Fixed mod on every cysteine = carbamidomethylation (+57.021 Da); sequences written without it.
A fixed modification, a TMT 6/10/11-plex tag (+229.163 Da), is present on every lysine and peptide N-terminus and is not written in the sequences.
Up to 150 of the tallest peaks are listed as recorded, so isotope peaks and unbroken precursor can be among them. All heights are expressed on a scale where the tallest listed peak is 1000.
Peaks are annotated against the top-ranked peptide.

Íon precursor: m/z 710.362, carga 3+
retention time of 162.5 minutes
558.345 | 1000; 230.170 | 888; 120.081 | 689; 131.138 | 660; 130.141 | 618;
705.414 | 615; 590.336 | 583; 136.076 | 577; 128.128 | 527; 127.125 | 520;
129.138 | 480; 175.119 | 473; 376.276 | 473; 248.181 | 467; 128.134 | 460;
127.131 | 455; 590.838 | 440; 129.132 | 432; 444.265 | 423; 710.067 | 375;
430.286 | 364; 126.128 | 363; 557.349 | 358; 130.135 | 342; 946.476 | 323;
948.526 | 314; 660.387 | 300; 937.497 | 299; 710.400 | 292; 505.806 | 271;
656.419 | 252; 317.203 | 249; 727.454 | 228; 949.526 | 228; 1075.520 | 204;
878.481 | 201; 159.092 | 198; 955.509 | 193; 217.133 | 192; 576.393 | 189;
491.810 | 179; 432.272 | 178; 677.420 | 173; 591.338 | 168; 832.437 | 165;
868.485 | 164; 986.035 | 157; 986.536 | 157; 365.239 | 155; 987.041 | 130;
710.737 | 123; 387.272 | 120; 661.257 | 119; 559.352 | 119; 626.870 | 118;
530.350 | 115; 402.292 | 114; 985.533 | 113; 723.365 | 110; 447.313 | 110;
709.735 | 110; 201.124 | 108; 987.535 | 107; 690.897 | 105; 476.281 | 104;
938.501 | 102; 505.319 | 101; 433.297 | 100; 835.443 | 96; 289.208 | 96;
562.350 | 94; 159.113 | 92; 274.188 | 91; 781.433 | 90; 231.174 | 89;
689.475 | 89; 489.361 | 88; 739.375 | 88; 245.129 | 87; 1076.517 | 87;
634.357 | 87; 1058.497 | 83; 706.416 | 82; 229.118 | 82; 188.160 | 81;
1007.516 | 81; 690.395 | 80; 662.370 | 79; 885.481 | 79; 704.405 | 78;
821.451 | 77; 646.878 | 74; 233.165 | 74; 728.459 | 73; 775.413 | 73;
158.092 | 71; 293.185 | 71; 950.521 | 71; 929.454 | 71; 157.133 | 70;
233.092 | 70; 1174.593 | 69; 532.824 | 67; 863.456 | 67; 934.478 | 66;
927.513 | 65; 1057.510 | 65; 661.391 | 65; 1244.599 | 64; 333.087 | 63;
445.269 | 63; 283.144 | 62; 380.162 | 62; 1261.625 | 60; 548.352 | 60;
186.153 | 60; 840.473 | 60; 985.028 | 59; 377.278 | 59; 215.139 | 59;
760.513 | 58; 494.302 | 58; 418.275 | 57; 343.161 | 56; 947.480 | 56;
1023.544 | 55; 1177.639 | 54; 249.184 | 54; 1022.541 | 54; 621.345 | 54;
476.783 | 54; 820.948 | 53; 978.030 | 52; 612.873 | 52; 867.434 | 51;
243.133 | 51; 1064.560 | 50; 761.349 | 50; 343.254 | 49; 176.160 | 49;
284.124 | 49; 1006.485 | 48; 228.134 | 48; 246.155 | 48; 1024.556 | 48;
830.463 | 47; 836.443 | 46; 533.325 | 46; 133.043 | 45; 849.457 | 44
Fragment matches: y1 (175.119); y2 (274.188); y3 (387.272); y5 (660.387); y6 (775.413); y7 (832.437); y8 (946.476); y9 (1075.520); y10 (1174.593); y11 (1261.625); b1 (317.203); b2 (430.286); b3 (558.345); b4 (705.414); b5 (868.485); b6 (955.509); y1-NH3 (158.092); y8-NH3 (929.454); y9-H2O (1057.510); y9-NH3 (1058.497); y11-NH3 (1244.599); b6-H2O (937.497); a1 (289.208); a2 (402.292); a3 (530.350); a4 (677.420); a6 (927.513); int. GDC (333.087); int. VEN (343.161); Imm-F (120.081); Imm-C(cam) (133.043); Imm-Y (136.076); tag ion (230.170); reporter ion (126.128); reporter ion (127.125); reporter ion (127.131); reporter ion (128.128); reporter ion (128.134); reporter ion (129.132); reporter ion (129.138); reporter ion (130.135); reporter ion (130.141); reporter ion (131.138); tag ion iso1 (231.174); b3 iso1 (559.352); y5 iso1 (661.391); b4 iso1 (706.416); b6-H2O iso1 (938.501); y8 iso1 (947.480); y9 iso1 (1076.517)
Top candidate: SLQFYSVENGDCLLVR
Probability correct: 90%
PTMs: only the fixed ones | Calculated mass: 2128.0826 Da | Intensity explained: 53% | Backbone bonds with an ion: 14 of 15 | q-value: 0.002 | Protein: Tubulin-specific chaperone E (TBCE, Q15813) | Taxon: Homo sapiens | Precursor neutral mass: 2128.064 Da | Residues the ladder does not order: C12-L13

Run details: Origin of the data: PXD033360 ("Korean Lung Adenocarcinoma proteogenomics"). The biological material was derived from Homo sapiens. Sample conditions: material: lung tissue; clinical group: never-smoker lung adenocarcinoma without EGFR or ALK alteration; extract: tryptic peptides, high-pH reversed-phase fraction, global proteome; fraction: 23. The proteins underwent trypsin digestion. The fragmentation method was HCD, and the measurements were made on Q Exactive.